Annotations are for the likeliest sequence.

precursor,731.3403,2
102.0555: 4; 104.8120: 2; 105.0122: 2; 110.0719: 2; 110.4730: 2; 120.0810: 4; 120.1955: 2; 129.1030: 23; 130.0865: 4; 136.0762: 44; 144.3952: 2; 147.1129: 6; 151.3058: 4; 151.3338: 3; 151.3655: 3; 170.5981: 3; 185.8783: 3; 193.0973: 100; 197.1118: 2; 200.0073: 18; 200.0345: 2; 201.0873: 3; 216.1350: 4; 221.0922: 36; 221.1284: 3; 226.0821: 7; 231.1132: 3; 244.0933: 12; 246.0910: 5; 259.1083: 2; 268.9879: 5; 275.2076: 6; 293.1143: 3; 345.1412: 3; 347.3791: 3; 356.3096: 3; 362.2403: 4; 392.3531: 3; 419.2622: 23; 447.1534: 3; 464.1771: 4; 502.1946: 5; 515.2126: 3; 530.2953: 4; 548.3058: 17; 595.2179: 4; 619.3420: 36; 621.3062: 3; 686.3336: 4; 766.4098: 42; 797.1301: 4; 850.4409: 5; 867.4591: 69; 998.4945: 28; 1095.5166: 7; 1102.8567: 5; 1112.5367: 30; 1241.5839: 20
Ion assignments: 147.1129 is y1 | 275.2076 is y2 | 362.2403 is y3 | 419.2622 is y4 | 548.3058 is y5 | 619.3420 is y6 | 766.4098 is y7 | 867.4591 is y8 | 998.4945 is y9 | 1112.5367 is y10 | 1241.5839 is y11 | 221.0922 is b2 | 464.1771 is b4 | 595.2179 is b5 | 129.1030 is y1-H2O | 130.0865 is y1-NH3 | 530.2953 is y5-H2O | 1095.5166 is y10-NH3 | 447.1534 is b4-NH3 | 193.0973 is a2 | 201.0873 is AE internal | 216.1350 is SK internal | 226.0821 is EN-H2O internal | 244.0933 is EN internal | 246.0910 is NM internal | 293.1143 is YE internal | 345.1412 is AEGS internal | 102.0555 is imm E | 120.0810 is imm F | 136.0762 is imm Y
Sequence: GYENMTFAEGSKK [0.99]
Molecular formula: C63H96N16O22S
Monoisotopic mass: 1460.6606 Da
Error: +3.7 ppm
Share of listed intensity explained: 85%
Cleavages seen: 11 of 12
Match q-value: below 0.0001
Source protein: Periplasmic binding protein domain-containing protein (TPHV1_210032, A0A0B7GT29)
Position in protein: 312-324
Neutral mass: 1460.666 Da
Residues the ladder does not order: G1-Y2

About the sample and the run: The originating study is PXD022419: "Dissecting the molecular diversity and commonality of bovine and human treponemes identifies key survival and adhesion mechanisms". Conditions of this sample: organism: Treponema phagedenis; material: cell pellet. The peptides come from proteins digested with trypsin. Instrument used: Q Exactive.